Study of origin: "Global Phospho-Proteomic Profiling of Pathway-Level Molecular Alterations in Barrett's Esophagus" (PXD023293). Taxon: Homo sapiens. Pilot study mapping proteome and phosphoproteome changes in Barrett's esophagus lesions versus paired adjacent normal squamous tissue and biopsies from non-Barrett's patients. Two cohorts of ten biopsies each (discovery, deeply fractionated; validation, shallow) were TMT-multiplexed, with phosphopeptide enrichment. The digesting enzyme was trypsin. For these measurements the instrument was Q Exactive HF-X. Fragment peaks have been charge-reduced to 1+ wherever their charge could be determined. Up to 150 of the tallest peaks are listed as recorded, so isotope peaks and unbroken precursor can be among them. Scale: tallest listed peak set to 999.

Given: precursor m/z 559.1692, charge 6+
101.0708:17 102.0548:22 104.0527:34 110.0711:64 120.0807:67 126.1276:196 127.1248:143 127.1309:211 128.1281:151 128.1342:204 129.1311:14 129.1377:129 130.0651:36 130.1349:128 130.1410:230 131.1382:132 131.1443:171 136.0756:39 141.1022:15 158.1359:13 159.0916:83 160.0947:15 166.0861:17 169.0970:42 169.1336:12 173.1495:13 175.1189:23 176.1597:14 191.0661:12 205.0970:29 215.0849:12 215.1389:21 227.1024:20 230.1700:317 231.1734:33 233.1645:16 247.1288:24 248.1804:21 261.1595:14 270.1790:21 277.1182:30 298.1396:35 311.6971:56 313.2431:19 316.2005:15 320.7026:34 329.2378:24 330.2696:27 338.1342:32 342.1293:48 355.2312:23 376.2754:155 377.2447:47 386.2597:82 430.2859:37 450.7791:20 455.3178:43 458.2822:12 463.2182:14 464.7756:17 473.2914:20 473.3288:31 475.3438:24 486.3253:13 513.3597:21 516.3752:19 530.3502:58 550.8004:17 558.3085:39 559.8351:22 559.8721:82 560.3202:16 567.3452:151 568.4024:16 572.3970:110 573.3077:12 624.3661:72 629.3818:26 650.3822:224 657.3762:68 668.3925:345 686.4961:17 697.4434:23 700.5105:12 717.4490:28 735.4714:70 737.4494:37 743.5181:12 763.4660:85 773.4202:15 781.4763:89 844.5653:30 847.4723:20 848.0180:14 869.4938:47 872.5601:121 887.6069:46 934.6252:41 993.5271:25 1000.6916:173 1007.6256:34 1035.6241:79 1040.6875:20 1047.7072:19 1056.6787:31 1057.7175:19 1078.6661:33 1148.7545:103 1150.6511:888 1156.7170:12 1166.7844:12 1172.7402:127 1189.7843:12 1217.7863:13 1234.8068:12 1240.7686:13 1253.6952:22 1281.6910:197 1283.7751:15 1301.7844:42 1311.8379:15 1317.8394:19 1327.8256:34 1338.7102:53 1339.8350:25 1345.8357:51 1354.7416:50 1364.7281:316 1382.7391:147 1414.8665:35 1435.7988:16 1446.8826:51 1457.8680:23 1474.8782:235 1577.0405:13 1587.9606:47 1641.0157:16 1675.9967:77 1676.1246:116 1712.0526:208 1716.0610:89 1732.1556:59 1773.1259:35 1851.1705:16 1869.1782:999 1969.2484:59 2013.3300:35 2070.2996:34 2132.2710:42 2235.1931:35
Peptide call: [TMT6plex]-VK[TMT6plex]GEYDMTVPK[TMT6plex]LEGDLK[TMT6plex]GPK[TMT6plex]
ID confidence: confident, 99%
Also possible: n/a
Precursor mass error: +0.3 ppm
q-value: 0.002
From protein: Neuroblast differentiation-associated protein AHNAK (AHNAK, Q09666)
Position in protein: 960-979
Species: Homo sapiens
Residues whose order the peaks leave open: P10-K11, G14-D15
Fragment annotation: Imm-E at 102.0548, Imm-M at 104.0527, reporter ion at 126.1276, reporter ion at 127.1248, reporter ion at 127.1309, reporter ion at 128.1281, reporter ion at 128.1342, reporter ion at 129.1311, reporter ion at 129.1377, reporter ion at 130.1349, reporter ion at 130.1410, reporter ion at 131.1382, reporter ion at 131.1443, Imm-Y at 136.0756, cleaved tag at 230.1700, cleaved tag iso1 at 231.1734, b1 at 329.2378, y1 at 376.2754, y2-H2O at 455.3178, y2 at 473.3288, y3 at 530.3502, PK[TMT6plex]L internal at 568.4024, b2 at 686.4961, PK[TMT6plex]LE internal at 697.4434, b3 at 743.5181, a4 at 844.5653, PK[TMT6plex]LEGD internal at 869.4938, b4 at 872.5601, y4 at 887.6069, y5 at 1000.6916, a5 at 1007.6256, b5 at 1035.6241, b6 at 1150.6511, y7 at 1172.7402, a7 at 1253.6952, b7 at 1281.6910, y8-H2O at 1283.7751, y8 at 1301.7844, a8 at 1354.7416, b8-H2O at 1364.7281, b8 at 1382.7391, y9 at 1414.8665, y11-H2O at 1851.1705, y11 at 1869.1782